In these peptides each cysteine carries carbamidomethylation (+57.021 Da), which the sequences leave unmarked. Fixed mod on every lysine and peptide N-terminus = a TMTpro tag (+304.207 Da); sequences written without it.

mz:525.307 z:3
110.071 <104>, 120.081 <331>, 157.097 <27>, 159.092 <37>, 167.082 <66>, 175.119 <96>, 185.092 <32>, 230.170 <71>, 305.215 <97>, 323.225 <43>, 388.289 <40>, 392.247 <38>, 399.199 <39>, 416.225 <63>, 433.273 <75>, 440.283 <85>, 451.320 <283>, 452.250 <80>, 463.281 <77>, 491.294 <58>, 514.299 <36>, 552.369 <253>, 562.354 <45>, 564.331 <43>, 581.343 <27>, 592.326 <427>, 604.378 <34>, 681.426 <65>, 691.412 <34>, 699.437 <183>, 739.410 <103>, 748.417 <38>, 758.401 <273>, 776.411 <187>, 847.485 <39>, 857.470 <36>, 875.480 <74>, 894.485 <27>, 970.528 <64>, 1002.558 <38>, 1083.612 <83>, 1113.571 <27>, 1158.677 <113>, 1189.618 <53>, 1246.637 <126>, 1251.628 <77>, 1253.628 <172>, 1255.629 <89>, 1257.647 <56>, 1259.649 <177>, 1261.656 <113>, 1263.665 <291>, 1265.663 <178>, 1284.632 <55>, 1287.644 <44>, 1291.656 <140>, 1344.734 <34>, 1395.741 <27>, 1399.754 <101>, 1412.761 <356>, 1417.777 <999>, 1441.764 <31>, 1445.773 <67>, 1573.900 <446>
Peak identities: 120.081 imm F; 305.215 cleaved tag; 392.247 b1; 451.320 y1; 463.281 b2; 552.369 y2; 564.331 a3; 592.326 b3; 681.426 y3-H2O; 699.437 y3; 748.417 a5; 758.401 b5-H2O; 776.411 b5; 847.485 a6; 857.470 b6-H2O; 875.480 b6; 1573.900 prec
Sequences that fit:
- SAEPSVFTK [almost certain, 99%]
Modified residues: only the fixed ones
Elemental formula: C59[13C]14H118N12[15N]4O21
Intensity explained: 38%
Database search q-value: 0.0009
Precursor neutral mass: 1572.899 Da
Residues whose order the peaks leave open: P4-S5

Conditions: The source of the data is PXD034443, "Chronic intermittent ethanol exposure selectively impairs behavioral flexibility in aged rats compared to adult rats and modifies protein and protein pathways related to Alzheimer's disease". The biological material was derived from Rattus norvegicus. Recorded for this sample: material: hippocampus; time: young adult (8 weeks old at start); tmt mix: ethanol gavage and water gavage rats; fraction: 5. The protein sample was treated with trypsin for digestion. The data come from Q Exactive HF.